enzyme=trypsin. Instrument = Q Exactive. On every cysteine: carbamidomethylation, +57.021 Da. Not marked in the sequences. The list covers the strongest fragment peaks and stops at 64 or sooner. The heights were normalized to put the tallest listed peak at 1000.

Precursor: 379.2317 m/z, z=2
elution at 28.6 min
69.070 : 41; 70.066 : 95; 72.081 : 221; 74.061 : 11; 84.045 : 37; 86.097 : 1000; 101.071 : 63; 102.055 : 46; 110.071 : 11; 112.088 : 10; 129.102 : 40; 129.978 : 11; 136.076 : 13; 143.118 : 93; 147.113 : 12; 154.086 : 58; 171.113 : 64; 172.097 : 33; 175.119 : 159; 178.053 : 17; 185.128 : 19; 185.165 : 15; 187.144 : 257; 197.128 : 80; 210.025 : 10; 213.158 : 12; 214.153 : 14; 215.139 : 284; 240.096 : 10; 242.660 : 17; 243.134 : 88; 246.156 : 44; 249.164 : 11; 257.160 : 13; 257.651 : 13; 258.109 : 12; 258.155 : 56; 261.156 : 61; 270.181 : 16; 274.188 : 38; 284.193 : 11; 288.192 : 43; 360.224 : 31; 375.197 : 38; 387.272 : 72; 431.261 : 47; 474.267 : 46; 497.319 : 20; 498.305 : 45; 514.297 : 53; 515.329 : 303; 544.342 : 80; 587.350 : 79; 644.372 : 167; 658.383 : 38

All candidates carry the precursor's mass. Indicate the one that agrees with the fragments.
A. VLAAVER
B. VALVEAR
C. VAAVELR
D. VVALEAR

Option B. b and y ion matches: 5 for A, 8 for B, 4 for C and 5 for D.

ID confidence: 0.99
Fragment assignments: imm. L/I at 86.097; imm. V at 72.081; y1 at 175.119; a2 at 143.118; y5 at 587.350; b2 at 171.113; y4 at 474.267; imm. E at 102.055; y2 at 246.156; y3 at 375.197; y6 at 658.383; imm. E-H2O at 84.045; int AL at 185.128; int LV-CO at 185.165; int LV at 213.158; b3 at 284.193; imm. R-NH3 at 112.088